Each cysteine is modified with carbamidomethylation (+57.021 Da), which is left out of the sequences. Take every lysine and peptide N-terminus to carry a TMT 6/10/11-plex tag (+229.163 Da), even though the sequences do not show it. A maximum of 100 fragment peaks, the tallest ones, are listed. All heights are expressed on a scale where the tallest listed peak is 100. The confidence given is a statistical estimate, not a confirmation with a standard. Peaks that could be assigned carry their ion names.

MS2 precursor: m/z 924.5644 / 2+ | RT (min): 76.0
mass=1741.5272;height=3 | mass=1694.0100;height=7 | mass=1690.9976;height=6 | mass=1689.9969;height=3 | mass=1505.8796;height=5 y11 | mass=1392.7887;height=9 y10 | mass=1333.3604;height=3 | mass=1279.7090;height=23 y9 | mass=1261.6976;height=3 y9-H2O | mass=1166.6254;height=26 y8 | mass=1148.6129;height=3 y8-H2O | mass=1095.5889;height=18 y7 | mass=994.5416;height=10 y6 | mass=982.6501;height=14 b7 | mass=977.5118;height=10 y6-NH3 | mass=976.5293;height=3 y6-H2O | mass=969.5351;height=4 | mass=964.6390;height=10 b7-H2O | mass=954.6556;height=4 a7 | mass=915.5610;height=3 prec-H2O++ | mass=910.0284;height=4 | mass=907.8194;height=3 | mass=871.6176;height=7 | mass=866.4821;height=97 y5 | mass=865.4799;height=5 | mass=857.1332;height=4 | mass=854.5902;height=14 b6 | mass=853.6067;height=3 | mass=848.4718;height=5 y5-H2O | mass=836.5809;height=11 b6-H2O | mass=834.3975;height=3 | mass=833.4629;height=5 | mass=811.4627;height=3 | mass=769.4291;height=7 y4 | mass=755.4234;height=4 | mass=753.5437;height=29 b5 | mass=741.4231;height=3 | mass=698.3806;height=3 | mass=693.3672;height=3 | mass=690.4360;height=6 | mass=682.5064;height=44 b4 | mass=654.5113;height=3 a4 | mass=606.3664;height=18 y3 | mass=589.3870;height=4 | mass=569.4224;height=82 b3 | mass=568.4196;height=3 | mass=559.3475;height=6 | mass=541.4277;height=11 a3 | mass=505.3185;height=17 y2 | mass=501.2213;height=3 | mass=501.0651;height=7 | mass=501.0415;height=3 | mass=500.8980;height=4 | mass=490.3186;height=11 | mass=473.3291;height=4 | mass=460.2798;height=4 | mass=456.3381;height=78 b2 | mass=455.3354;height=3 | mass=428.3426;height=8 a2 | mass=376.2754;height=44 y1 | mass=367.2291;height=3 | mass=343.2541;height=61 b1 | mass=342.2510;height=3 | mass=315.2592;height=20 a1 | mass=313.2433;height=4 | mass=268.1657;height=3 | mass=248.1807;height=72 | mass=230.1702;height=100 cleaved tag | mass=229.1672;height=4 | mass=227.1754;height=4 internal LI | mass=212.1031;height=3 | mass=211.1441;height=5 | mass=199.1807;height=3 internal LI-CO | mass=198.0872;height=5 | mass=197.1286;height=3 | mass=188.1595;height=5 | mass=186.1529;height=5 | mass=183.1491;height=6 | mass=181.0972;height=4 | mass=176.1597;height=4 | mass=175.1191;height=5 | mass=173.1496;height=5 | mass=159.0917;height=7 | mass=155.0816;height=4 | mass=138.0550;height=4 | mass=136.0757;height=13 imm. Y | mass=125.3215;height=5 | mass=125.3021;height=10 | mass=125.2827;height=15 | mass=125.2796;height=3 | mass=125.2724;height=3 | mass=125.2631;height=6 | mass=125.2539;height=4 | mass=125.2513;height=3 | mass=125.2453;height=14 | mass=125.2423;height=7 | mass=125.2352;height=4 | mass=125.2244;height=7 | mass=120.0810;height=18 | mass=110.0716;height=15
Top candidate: LLIIATQPYTEK
Assignment confidence: secure, 99%
Other candidates: none close
Elemental formula: C81[13C]8H148N16[15N]2O23; Theoretical neutral mass: 1847.1174 Da; Neutral mass: 1847.114 Da; Order taken from the database: none

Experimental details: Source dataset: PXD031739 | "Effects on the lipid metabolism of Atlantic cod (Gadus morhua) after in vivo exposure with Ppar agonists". This one is from Gadus morhua. Liver lysed in urea, trypsin digested, TMT 10-plex labelled, high-pH reversed-phase fractionated into 8 fractions, 2-hour nano-LC gradient, Q Exactive HF. Sample conditions: material: liver. Protein digestion was performed with trypsin. The spectra were recorded with HCD fragmentation.